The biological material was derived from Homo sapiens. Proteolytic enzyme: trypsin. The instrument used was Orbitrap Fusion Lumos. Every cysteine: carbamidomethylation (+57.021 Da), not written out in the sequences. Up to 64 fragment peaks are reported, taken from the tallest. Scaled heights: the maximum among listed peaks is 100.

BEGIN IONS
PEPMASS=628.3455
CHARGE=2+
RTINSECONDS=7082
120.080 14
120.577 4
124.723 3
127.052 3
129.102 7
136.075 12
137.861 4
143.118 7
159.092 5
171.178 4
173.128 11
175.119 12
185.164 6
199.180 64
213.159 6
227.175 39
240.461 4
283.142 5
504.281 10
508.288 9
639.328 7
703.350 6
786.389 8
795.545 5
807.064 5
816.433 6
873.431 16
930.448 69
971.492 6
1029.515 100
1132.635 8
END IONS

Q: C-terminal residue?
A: R (arginine).

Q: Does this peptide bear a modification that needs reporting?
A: None.

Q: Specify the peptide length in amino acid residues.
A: Length: 11 residues.

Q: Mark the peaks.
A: {"immonium F": 120.080, "immonium Y": 136.075, "y1": 175.119, "internal IV-CO": 185.164, "a2": 199.180, "internal IV": 213.159, "b2": 227.175, "y4": 508.288, "y5": 639.328, "y6": 786.389, "y7": 873.431, "y8": 930.448, "y9": 1029.515}

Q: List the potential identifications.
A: IIVGSFMGYLR
Confidence in the match: firm

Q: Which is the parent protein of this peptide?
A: Protein PTHB1 (BBS9, Q3SYG4), residues 40 to 50.

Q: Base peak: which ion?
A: m/z 1029.515 is due to y9, that is, the last 9 residues (VGSFMGYLR), charge 1+.

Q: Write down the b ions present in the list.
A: b2.

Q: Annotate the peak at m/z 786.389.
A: The signal at m/z 786.389 is annotated y6: the last 6 residues (FMGYLR), charge 1+.